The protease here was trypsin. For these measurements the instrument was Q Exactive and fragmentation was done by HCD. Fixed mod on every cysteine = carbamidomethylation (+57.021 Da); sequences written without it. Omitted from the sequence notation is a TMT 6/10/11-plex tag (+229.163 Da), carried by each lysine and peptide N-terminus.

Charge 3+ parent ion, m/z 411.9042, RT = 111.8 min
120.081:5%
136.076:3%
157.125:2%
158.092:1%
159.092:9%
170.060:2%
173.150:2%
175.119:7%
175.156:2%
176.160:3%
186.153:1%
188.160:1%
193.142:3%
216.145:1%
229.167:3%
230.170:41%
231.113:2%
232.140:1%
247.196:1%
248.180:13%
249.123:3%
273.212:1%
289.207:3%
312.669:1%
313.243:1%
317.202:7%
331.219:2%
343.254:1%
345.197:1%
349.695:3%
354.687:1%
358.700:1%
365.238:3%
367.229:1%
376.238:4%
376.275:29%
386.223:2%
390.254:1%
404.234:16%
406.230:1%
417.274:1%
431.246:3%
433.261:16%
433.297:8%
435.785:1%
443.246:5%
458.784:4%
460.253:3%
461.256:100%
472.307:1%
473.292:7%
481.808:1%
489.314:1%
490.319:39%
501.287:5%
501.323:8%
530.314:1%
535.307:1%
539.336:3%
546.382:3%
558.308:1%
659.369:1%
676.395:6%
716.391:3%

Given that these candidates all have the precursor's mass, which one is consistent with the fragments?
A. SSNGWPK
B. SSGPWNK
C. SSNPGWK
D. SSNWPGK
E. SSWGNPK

Option B. The b and y ions that match come to 3 for A, 7 for B, 3 for C, 4 for D and 3 for E.

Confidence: 99%
Marked peaks:
- 376.275: y1
- 490.319: y2
- 676.395: y3
- 317.202: b1
- 404.234: b2
- 461.256: b3
- 558.308: b4
- 472.307: y2-H2O
- 473.292: y2-NH3
- 659.369: y3-NH3
- 386.223: b2-H2O
- 443.246: b3-H2O
- 289.207: a1
- 376.238: a2
- 433.261: a3
- 530.314: a4
- 406.230: parent-NH3 3+
- 159.092: imm W
- 230.170: whole tag